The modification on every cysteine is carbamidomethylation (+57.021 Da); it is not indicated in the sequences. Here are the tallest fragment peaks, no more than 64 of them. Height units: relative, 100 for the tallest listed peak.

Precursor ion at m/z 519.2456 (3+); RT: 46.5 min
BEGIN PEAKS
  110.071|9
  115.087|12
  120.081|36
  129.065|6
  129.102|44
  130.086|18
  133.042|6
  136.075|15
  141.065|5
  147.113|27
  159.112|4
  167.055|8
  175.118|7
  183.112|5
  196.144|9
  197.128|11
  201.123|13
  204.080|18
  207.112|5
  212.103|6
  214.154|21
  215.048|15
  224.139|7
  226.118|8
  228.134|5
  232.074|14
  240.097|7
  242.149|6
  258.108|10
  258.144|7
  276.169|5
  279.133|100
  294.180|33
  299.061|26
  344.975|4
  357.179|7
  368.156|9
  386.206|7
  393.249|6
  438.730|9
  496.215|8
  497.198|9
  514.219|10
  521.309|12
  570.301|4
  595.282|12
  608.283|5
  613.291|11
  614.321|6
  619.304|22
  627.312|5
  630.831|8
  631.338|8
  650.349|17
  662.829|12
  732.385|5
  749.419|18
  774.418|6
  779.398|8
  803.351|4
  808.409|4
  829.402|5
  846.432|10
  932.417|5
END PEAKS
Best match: ACADM[Oxidation]NKVEGAVFK [almost certain]
PTMs: oxidation on M5; Chemical formula: C65H106N18O22S2; Share of listed intensity explained: 42%; Cleavages seen: 8 of 13; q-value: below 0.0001; Source protein: DUOX (MEDL_49121, A0A8S3TS27); Location: 1033-1046; Species: Mytilus edulis; Observed mass: 1554.715 Da; Residues whose order the peaks leave open: A1-C2, D4-K7, G10-A11
Interpreted peaks: 120.08 -> immonium F | 129.10 -> y1-H2O | 130.09 -> y1-NH3 | 133.04 -> immonium C(cam) | 147.11 -> y1 | 197.13 -> y3^2 | 204.08 -> a2 | 228.13 -> GAV internal | 232.07 -> b2 | 240.10 -> EGA-H2O internal | 258.11 -> EGA internal | 276.17 -> y2-H2O | 294.18 -> y2 | 357.18 -> VEGA internal | 393.25 -> y3 | 521.31 -> y5 | 627.31 -> y11^2 | 630.83 -> y12-CH4SO^2 | 631.34 -> y12-CH4SO^2 M+1 | 650.35 -> y6 | 662.83 -> y12^2 | 732.39 -> y7-NH3 | 749.42 -> y7

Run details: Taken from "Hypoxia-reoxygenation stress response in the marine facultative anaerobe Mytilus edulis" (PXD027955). Derived from Mytilus edulis. Proteolysis was carried out with trypsin. The instrument used was Q Exactive.